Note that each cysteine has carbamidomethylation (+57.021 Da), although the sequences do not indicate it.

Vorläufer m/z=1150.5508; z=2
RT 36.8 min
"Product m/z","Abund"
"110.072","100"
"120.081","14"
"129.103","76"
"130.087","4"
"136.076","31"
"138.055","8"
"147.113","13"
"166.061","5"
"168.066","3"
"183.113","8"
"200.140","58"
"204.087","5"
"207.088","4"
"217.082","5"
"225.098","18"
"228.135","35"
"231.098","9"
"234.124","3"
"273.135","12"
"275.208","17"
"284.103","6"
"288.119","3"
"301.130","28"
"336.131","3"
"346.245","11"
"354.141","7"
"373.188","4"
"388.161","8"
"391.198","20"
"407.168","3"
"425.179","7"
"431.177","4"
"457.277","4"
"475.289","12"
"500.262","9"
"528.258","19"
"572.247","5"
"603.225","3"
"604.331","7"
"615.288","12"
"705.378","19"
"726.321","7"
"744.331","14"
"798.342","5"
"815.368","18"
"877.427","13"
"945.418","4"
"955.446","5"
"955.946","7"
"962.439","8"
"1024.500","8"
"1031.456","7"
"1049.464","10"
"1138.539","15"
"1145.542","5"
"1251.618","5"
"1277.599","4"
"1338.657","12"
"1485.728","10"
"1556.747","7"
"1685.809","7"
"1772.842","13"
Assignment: NLYHSEAFSINFGDTEEAKK
Probability correct: 0.99
Modifications: none
Theoretical neutral mass: 2299.0757 Da
Intensity explained: 92%
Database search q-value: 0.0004
Order taken from the database: N1-L2, G13-D14
Interpreted peaks: y1+ 147.113, y2+ 275.208, y3+ 346.245, y4+ 475.289, y5+ 604.331, y6+ 705.378, y8+ 877.427, y9+ 1024.500, y10+ 1138.539, y11+ 1251.618, y12+ 1338.657, y13+ 1485.728, y15+ 1685.809, y16+ 1772.842, y17++ 955.446, b2+ 228.135, b3+ 391.198, b4+ 528.258, b5+ 615.288, b6+ 744.331, b7+ 815.368, b8+ 962.439, b9+ 1049.464, y1-H2O+ 129.103, y1-NH3+ 130.087, y4-H2O+ 457.277, b3-H2O+ 373.188, b6-H2O+ 726.321, b7-NH3+ 798.342, b8-NH3+ 945.418, b9-H2O+ 1031.456, a2+ 200.140, a4+ 500.262, internal HS-H2O 207.088, internal SE 217.082, internal HS 225.098, internal TE 231.098, internal YH-CO 273.135, internal SEA 288.119, internal YH 301.130, internal HSE-H2O 336.131, internal HSE 354.141, internal YHS 388.161, internal HSEA 425.179, internal TEEA 431.177, imm. H 110.072, imm. F 120.081, imm. Y 136.076, y17++ 13C 955.946

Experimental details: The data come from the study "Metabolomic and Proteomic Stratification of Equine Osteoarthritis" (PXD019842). This one is from Equus caballus. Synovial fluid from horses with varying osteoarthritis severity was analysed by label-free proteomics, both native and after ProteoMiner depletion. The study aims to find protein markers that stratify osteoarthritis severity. Protein cleavage by trypsin. For these measurements the instrument was Q Exactive.